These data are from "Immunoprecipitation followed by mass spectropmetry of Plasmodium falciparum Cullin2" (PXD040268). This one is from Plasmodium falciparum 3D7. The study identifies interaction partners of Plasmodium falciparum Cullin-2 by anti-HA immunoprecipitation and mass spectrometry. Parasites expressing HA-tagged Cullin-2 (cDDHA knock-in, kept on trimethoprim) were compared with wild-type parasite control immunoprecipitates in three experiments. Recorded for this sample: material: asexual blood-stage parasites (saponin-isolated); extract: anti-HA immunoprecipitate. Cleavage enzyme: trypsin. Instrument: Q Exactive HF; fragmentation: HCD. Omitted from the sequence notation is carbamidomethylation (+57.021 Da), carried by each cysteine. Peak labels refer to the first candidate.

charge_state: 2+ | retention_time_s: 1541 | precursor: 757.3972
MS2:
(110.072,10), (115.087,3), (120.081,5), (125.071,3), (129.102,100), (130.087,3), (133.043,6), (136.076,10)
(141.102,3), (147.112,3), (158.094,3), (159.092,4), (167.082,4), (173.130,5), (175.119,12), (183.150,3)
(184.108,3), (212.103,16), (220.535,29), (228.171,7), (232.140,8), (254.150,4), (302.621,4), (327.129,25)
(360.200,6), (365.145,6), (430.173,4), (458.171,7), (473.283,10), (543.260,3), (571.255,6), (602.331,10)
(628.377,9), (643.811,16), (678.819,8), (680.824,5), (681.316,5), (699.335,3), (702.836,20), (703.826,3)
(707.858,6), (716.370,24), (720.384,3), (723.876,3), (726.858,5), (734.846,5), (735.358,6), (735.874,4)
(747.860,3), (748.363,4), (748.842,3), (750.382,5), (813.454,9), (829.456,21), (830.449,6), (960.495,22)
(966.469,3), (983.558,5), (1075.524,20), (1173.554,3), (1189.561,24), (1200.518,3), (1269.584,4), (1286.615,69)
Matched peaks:
ion	m/z
y1	175.119
y2	232.140
y3	360.200
y4	473.283
y5	602.331
y6	716.370
y7	829.456
y8	960.495
y9	1075.524
y10	1189.561
y11	1286.615
y11^2	643.811
y12^2	707.858
b2	228.171
y1-17	158.094
y6-17	699.335
y11-17	1269.584
PN-28 internal	184.108
PN internal	212.103
PND internal	327.129
PNDM internal	458.171
PNDML internal	571.255
Proposed peptide: VKPNDMLNELQGR - secure
Chemical formula: C63H108N20O21S | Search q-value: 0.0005 | Protein match: ATP-dependent protease ATPase subunit ClpY (PF3D7_0907400, Q8I377) | Protein positions: 792-804 | Species: Plasmodium falciparum | Neutral mass: 1512.780 Da | Stretches of unproven order: none